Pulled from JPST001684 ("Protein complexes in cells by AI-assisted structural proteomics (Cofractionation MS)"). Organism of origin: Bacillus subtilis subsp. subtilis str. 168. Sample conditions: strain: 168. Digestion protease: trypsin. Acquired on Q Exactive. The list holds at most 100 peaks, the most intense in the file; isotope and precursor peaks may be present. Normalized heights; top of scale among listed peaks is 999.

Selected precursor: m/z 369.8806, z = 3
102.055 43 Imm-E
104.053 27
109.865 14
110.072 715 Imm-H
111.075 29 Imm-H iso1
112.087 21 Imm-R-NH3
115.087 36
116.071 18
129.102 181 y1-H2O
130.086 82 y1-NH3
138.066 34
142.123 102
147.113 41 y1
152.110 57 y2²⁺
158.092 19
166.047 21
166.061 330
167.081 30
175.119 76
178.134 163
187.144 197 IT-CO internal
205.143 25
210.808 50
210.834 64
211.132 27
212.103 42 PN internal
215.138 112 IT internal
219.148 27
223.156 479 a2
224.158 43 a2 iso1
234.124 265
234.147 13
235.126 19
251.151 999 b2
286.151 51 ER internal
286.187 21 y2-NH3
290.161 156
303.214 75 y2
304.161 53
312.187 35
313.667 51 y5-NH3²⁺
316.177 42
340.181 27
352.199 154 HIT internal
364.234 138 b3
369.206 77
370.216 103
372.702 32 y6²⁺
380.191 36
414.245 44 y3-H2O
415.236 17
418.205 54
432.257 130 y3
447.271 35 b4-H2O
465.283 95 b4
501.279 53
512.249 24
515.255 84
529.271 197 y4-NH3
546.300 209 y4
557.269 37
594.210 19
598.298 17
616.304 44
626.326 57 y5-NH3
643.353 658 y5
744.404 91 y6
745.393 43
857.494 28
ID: LHITPNERK
Certainty: 99%
Modifications: none
Elemental formula: C48H82N16O14
Bonds covered: 7 of 8
From protein: Probable hydrolase YhcX (yhcX, P54608)
Measured neutral mass: 1106.620 Da
Order taken from the database: L1-H2